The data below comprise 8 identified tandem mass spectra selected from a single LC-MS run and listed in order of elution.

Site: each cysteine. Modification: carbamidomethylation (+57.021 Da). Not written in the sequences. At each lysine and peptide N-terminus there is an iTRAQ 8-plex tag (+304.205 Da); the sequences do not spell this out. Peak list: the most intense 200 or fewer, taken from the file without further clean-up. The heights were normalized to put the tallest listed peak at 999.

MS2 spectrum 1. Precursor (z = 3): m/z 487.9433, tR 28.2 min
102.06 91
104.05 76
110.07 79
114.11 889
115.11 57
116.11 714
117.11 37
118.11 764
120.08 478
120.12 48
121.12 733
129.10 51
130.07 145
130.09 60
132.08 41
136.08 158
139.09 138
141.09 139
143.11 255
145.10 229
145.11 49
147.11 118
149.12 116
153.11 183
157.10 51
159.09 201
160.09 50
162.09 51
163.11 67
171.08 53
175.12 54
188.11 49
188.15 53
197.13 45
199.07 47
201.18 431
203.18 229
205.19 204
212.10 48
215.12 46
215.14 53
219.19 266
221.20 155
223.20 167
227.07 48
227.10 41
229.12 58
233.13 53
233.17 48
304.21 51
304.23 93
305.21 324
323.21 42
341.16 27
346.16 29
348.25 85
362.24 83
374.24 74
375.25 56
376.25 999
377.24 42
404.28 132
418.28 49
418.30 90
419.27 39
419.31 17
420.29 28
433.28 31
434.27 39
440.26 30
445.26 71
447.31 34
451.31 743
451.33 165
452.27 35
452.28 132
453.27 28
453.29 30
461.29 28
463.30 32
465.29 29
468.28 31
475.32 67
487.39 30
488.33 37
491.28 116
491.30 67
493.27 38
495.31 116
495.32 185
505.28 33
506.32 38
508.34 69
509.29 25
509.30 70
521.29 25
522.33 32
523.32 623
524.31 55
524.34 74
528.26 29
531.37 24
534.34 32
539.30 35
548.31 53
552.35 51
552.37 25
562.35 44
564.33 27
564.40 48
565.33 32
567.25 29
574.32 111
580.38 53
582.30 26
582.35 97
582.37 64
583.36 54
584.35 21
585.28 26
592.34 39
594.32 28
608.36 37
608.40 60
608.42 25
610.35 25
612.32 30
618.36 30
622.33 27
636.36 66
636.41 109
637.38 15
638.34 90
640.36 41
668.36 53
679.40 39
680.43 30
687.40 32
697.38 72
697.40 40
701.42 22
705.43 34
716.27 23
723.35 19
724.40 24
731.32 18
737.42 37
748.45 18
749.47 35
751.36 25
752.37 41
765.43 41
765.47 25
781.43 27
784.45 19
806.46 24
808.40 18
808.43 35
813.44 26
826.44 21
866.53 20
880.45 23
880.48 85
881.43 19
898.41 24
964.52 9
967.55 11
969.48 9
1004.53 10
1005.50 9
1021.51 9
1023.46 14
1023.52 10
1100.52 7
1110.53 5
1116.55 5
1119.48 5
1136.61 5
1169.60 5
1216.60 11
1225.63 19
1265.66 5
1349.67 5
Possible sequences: {"AFLEDMK": 0.95}
Assignments:
y1 +K 451.31
y2 +M 582.37
y3 +D 697.38
b1 +A 376.25
b2 +F 523.32
b3 +L 636.41
b4 +E 765.43
b5 +D 880.48
y2-NH3 565.33
y4-H2O 808.43
a1 348.25
a2 495.32
a3 608.40
immonium E 102.06
immonium M 104.05
intact tag 305.21
reporter 114.11
reporter 115.11
reporter 116.11
reporter 117.11
reporter 118.11
reporter 120.12
reporter 121.12

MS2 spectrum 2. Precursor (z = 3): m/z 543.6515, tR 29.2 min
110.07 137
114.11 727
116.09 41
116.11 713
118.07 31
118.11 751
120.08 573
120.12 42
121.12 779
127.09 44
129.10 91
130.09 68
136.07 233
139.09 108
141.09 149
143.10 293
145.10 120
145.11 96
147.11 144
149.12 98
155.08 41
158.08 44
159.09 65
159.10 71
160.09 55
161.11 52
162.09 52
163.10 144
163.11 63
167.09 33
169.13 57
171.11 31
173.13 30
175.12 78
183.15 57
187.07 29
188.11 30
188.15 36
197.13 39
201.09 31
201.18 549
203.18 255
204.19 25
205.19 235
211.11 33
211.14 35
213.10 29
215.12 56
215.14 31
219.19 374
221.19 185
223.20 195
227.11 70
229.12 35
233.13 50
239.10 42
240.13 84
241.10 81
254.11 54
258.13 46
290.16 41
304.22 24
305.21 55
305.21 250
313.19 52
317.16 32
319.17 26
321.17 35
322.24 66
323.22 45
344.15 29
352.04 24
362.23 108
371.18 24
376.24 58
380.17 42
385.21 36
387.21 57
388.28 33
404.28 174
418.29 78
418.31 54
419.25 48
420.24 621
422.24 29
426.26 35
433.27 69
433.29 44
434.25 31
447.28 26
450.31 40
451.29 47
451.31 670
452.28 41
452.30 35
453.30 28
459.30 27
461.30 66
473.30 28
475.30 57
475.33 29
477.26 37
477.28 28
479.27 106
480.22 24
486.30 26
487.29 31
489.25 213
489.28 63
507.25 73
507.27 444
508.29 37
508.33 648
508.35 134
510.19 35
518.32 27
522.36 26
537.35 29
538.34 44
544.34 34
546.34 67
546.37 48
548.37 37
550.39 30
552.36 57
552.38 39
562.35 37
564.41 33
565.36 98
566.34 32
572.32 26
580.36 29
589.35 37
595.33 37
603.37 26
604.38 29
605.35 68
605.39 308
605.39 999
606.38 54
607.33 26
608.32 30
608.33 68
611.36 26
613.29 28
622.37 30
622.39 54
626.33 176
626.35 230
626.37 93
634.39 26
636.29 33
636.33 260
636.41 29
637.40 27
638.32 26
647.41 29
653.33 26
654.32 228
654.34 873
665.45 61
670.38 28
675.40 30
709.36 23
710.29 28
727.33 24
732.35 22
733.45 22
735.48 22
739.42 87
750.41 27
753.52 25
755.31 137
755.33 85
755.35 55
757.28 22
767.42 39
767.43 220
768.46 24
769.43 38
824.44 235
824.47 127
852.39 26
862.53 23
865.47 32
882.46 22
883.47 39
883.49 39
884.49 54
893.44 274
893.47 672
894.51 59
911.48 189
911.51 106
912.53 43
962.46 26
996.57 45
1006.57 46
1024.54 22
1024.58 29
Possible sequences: {"DSFLGSIPGK": 0.99}
Assignments:
y1 +K 451.31
y2 +G 508.33
y3 +P 605.39
y6 +GSI 862.53
y9^2 +SFL 605.35
b1 +D 420.24
b2 +S 507.27
b3 +F 654.34
b4 +L 767.43
b5 +G 824.44
b6 +S 911.48
b7 +I 1024.54
b2-H2O 489.25
b3-H2O 636.33
b6-H2O 893.47
b7-H2O 1006.57
a2 479.27
a3 626.35
a4 739.42
intact tag 305.21
reporter 114.11
reporter 116.11
reporter 118.11
reporter 121.12

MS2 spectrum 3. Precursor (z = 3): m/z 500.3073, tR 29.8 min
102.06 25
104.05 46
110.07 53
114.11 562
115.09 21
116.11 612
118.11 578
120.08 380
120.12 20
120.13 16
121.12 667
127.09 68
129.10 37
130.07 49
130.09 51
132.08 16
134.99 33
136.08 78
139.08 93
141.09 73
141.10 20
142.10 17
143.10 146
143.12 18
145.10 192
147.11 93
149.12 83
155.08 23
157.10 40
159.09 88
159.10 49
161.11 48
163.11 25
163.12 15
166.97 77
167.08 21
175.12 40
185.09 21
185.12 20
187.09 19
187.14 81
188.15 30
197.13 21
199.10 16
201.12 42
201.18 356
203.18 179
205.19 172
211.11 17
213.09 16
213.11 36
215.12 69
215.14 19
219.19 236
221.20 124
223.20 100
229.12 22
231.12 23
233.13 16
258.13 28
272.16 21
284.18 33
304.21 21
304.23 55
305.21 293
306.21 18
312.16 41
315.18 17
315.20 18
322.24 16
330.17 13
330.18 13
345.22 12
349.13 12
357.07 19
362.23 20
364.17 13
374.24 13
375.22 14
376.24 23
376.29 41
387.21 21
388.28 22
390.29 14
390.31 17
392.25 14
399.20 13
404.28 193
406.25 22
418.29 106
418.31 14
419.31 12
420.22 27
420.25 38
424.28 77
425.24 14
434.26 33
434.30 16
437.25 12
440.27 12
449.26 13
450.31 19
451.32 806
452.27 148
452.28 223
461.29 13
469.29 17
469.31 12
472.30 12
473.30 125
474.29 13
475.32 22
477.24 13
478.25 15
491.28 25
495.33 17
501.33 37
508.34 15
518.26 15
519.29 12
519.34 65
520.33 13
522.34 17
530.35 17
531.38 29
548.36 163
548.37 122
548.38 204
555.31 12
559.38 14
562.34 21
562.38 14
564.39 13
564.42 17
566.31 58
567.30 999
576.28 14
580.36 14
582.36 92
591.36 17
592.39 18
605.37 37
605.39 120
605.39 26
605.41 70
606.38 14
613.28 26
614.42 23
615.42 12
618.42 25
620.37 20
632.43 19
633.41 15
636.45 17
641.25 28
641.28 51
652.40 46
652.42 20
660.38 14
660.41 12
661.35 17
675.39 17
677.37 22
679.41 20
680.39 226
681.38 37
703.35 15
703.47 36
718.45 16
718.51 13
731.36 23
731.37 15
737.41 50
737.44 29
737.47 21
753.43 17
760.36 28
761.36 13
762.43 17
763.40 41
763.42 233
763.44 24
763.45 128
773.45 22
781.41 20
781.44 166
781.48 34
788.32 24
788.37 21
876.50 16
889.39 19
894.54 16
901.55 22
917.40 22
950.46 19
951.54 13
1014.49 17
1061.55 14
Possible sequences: {"FDITIGPK": 0.99}
Assignments:
y1 +K 451.32
y2 +P 548.37
y3 +G 605.39
b1 +F 452.28
b2 +D 567.30
b3 +I 680.39
b4 +T 781.44
b6 +IG 951.54
b4-H2O 763.42
b5-H2O 876.50
a1 424.28
a3 652.40
TIG internal 272.16
reporter 114.11
reporter 116.11
reporter 118.11
reporter 120.12
reporter 121.12

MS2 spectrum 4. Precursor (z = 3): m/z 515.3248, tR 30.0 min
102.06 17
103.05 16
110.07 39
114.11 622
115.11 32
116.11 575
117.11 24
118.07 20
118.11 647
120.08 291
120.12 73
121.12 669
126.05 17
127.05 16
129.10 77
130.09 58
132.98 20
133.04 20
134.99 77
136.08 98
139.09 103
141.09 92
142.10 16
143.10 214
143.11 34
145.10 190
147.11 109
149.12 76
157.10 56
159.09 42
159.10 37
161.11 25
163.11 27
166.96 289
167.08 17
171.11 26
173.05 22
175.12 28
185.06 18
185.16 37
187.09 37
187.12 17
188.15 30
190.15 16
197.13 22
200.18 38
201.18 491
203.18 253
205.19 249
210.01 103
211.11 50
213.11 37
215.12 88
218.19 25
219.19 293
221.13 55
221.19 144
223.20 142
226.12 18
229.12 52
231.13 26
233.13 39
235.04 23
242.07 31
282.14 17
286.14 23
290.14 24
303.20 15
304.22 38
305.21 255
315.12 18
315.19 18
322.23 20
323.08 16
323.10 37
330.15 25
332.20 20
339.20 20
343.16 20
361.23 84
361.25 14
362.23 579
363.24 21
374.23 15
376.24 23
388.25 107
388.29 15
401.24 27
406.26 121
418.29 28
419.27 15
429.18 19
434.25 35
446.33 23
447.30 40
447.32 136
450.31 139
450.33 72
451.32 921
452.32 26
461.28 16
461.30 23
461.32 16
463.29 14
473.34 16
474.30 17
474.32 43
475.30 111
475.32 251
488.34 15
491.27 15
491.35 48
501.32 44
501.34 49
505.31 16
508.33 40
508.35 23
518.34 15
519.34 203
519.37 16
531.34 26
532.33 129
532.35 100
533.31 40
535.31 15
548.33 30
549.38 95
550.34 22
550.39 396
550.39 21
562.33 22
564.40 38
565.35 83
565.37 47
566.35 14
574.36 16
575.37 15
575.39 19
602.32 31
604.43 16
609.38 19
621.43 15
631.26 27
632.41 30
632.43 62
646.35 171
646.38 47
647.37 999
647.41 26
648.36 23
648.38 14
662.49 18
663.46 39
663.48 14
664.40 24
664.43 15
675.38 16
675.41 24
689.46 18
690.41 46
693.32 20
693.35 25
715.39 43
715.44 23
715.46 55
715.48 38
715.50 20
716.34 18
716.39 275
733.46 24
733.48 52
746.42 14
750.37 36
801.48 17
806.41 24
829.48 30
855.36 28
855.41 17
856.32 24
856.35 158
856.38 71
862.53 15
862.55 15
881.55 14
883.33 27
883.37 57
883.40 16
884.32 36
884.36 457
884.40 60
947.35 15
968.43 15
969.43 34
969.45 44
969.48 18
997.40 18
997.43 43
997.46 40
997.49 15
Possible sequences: {"TLITFVNK": 0.90}
Assignments:
y1 +K 451.32
y2 +N 565.35
y3 +V 664.43
b1 +T 406.26
b2 +L 519.34
b3 +I 632.43
b4 +T 733.48
y2-NH3 548.33
y3-NH3 647.41
b2-H2O 501.34
b4-H2O 715.46
b5-H2O 862.53
a2 491.35
a3 604.43
intact tag 305.21
reporter 114.11
reporter 115.11
reporter 116.11
reporter 117.11
reporter 118.11
reporter 120.12
reporter 121.12
y1 13C 452.32

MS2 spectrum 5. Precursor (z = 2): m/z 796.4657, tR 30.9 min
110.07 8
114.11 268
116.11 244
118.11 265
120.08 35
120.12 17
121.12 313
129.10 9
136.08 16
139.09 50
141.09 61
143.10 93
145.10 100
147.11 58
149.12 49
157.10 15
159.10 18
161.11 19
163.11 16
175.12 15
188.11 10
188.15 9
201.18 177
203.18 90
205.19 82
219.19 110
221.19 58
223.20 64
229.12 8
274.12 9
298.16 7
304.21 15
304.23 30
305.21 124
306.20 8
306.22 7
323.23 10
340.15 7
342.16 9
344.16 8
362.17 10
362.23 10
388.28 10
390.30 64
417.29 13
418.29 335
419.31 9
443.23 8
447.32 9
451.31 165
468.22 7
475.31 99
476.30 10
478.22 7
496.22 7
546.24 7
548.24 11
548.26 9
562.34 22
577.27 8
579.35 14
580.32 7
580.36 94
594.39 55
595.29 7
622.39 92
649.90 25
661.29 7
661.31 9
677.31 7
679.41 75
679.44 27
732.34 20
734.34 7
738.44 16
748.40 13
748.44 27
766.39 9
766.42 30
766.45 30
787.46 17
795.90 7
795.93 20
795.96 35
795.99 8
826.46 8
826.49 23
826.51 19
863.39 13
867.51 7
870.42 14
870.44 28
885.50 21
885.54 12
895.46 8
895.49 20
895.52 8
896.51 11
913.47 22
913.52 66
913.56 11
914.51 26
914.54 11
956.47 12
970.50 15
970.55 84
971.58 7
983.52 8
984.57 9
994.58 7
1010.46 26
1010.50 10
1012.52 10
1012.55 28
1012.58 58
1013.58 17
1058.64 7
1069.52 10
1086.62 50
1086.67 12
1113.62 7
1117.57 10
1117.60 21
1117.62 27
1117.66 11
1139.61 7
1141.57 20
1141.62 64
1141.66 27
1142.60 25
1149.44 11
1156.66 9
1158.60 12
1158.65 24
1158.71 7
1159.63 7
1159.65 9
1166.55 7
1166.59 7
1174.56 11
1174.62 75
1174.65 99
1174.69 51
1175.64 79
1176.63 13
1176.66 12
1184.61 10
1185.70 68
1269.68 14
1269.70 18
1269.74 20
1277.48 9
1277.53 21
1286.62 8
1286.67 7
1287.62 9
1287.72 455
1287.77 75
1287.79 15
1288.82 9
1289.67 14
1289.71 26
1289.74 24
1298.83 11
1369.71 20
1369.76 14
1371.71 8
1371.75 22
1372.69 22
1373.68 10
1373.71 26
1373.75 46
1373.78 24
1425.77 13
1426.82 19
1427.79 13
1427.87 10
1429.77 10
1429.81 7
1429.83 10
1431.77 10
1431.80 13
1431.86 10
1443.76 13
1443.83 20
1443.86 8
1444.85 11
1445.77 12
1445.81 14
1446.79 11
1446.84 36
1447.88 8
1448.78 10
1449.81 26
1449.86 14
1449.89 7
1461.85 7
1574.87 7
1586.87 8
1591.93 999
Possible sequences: {"IGFGSFVEK": 0.90, "LGFGSFVEK": 0.05}
These differ only by I and L, which have the same mass.
Assignments for the leading candidate:
y1 +K 451.31
y2 +E 580.36
y4 +FV 826.49
y6 +GS 970.55
y7 +F 1117.62
y8 +G 1174.65
b1 +I 418.29
b2 +G 475.31
b3 +F 622.39
b4 +G 679.41
b5 +S 766.45
b6 +F 913.52
b7 +V 1012.58
b8 +E 1141.62
y2-H2O 562.34
y5-H2O 895.52
y5-NH3 896.51
b5-H2O 748.44
b6-H2O 895.49
b7-H2O 994.58
a1 390.30
a2 447.32
a3 594.39
a5 738.44
p-H2O^2 787.46
p 1591.93
reporter 114.11
reporter 116.11
reporter 118.11
reporter 120.12
reporter 121.12
b7 13C 1013.58

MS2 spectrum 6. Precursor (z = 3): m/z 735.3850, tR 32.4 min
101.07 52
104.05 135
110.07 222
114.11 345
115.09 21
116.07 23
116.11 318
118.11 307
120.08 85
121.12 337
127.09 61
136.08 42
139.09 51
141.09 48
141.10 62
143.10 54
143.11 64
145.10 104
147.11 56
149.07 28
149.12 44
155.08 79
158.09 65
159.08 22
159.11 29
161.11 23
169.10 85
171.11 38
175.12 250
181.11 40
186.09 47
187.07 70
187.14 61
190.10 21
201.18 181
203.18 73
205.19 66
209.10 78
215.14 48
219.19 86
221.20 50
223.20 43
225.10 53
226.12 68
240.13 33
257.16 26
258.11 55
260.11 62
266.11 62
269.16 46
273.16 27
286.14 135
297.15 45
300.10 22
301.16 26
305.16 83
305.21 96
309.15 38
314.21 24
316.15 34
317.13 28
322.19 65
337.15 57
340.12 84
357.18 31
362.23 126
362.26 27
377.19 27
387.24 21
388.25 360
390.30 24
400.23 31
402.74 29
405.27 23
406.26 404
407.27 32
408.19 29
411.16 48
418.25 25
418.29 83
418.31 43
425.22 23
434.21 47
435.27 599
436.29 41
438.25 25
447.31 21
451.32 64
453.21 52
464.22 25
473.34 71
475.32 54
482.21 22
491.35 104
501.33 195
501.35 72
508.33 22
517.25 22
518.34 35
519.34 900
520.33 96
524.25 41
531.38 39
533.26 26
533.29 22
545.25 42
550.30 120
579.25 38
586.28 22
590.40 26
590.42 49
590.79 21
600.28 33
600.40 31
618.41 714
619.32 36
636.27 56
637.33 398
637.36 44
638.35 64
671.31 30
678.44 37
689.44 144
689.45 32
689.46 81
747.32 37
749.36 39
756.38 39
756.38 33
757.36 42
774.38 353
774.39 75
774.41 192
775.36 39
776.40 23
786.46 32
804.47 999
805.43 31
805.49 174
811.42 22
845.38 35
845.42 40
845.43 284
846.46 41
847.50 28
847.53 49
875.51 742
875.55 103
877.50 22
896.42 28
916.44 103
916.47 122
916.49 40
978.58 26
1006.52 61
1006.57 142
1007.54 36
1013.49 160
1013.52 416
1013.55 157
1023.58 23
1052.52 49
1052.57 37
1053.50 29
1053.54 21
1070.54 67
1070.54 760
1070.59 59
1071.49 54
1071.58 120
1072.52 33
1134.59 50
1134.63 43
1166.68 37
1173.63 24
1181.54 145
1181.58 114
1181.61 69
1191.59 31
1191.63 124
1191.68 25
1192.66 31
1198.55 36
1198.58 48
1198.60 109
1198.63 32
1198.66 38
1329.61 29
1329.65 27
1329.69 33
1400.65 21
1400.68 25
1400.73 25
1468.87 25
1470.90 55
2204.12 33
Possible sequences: {"TIVADAMQGPAAHSDLFR": 0.99}
Assignments:
y1 +R 175.12
y2 +F 322.19
y3 +L 435.27
y4 +D 550.30
y5 +S 637.33
y6 +H 774.39
y7 +A 845.43
y8 +A 916.47
y9 +P 1013.52
y10 +G 1070.54
y11 +Q 1198.60
y12 +M 1329.65
y13 +A 1400.68
b1 +T 406.26
b2 +I 519.34
b3 +V 618.41
b4 +A 689.46
b5 +D 804.47
b6 +A 875.51
b7 +M 1006.57
b8 +Q 1134.63
b9 +G 1191.63
y1-NH3 158.09
y2-NH3 305.16
y3-NH3 418.25
y5-H2O 619.32
y6-H2O 756.38
y6-NH3 757.36
y10-H2O 1052.52
y10-NH3 1053.50
y11-NH3 1181.58
y11-H2O^2 590.79
y14-H2O^2 749.36
b2-H2O 501.33
b3-H2O 600.40
b5-H2O 786.46
b9-H2O 1173.63
b17-H2O^2 1006.52
a2 491.35
a3 590.42
GP-CO internal 127.09
PA-CO internal 141.10
GP internal 155.08
AD-CO internal 159.08
PA internal 169.10
VA internal 171.11
AH-CO internal 181.11
QG internal 186.09
AD internal 187.07
AH internal 209.10
HS internal 225.10
GPA internal 226.12
PAA internal 240.13
ADA internal 258.11
MQ internal 260.11
VAD internal 286.14
SDL internal 316.15
MQG internal 317.13
HSD internal 340.12
PAAH internal 377.19
HSDL internal 453.21
PAAHSD internal 579.25
immonium Q 101.07
immonium M 104.05
immonium H 110.07
intact tag 305.21
reporter 114.11
reporter 116.11
reporter 118.11
reporter 121.12
b1 13C 407.27
y10-H2O 13C 1053.54

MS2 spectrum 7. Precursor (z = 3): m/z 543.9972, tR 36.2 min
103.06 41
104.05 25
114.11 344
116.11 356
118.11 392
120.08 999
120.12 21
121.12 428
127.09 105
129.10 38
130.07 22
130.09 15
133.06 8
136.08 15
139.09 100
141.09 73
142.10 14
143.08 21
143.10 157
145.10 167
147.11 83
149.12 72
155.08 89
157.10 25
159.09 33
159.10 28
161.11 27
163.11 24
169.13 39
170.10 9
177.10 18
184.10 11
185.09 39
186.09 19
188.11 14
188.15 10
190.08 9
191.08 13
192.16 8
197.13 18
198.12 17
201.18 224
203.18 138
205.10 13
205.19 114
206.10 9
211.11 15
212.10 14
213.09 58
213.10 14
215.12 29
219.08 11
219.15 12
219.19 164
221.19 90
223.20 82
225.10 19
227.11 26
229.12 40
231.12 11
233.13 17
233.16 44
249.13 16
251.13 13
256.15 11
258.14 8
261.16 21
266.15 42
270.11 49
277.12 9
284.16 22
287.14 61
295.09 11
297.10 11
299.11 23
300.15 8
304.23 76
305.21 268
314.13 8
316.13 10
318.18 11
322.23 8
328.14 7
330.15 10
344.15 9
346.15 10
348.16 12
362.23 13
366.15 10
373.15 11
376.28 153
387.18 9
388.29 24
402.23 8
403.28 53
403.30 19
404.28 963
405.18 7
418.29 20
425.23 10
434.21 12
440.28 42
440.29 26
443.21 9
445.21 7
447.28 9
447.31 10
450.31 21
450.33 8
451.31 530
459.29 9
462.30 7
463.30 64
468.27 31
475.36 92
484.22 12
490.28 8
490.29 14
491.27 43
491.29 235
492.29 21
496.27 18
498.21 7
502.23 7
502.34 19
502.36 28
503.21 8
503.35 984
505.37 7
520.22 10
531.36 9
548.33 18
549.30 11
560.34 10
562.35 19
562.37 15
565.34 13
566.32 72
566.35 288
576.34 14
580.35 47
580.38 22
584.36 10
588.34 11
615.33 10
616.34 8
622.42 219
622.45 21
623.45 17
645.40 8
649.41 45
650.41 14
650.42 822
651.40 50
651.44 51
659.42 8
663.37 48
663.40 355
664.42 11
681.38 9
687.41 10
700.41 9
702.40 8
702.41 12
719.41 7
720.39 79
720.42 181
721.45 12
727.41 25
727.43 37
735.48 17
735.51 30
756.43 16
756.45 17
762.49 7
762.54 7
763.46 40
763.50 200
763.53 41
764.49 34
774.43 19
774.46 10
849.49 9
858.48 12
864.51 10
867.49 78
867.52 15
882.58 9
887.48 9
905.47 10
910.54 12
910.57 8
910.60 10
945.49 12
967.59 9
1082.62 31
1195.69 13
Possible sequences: {"VVFIFGPDK": 0.99}
Assignments:
y1 +K 451.31
y2 +D 566.35
y3 +P 663.40
y4 +G 720.42
y5 +F 867.49
b1 +V 404.28
b2 +V 503.35
b3 +F 650.42
b4 +I 763.50
b5 +F 910.57
b6 +G 967.59
y2-H2O 548.33
y3-H2O 645.40
y4-H2O 702.41
y5-H2O 849.49
a1 376.28
a2 475.36
a3 622.42
a4 735.51
a5 882.58
GP-CO internal 127.09
GP internal 155.08
FG-CO internal 177.10
PD-CO internal 185.09
FG internal 205.10
PD internal 213.09
FI-CO internal 233.16
FI internal 261.16
GPD internal 270.11
IFG internal 318.18
intact tag 305.21
reporter 114.11
reporter 116.11
reporter 118.11
reporter 120.12
reporter 121.12

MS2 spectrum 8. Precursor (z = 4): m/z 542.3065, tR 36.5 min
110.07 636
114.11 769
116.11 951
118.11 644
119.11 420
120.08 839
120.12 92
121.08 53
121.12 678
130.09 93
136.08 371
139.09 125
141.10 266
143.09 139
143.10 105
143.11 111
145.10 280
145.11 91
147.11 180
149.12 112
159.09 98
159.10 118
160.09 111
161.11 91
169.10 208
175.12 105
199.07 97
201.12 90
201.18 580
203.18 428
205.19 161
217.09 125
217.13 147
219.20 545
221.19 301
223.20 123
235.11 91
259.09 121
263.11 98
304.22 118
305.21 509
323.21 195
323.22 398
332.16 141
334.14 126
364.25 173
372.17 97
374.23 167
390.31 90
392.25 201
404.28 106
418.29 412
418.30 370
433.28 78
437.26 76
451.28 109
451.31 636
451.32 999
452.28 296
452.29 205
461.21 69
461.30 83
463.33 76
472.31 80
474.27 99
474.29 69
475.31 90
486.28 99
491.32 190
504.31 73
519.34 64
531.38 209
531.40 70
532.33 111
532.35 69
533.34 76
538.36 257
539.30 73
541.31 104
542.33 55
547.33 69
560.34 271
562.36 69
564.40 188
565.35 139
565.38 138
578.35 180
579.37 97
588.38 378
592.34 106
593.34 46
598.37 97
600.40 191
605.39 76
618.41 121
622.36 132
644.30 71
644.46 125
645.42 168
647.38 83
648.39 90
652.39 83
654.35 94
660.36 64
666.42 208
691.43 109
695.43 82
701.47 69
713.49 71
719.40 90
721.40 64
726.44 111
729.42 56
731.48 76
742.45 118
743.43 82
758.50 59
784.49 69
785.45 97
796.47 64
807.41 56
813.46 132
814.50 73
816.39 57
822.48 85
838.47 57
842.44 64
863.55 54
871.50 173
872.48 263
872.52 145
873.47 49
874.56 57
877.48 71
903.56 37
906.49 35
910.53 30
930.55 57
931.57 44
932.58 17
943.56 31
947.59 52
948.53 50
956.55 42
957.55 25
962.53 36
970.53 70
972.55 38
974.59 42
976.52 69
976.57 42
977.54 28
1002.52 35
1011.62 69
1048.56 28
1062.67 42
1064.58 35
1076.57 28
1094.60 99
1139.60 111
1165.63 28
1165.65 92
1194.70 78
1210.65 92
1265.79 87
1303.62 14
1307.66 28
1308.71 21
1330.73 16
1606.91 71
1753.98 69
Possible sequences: {"SVSIPAPAYYAHLVAFR": 0.99}
Assignments:
y1 +R 175.12
y5 605.39
y6 +H 742.45
y7 +A 813.46
y9 +YY 1139.60
y10 +A 1210.65
y11^2 +P 654.35
y15^2 838.47
y16^3 +V 592.34
b1 +S 392.25
b2 +V 491.32
b3 +S 578.35
b4 +I 691.43
y7-NH3 796.47
b3-H2O 560.34
a1 364.25
a2 463.33
immonium H 110.07
immonium Y 136.08
reporter 114.11
reporter 116.11
reporter 118.11
reporter 119.11
reporter 120.12
reporter 121.12

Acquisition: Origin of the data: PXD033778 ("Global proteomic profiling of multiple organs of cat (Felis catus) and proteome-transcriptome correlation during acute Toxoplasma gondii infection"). The material is from Felis catus. Sample conditions: time: 7 days post-infection. The protein sample was treated with trypsin for digestion. Measurements were performed with TripleTOF 5600 as the instrument.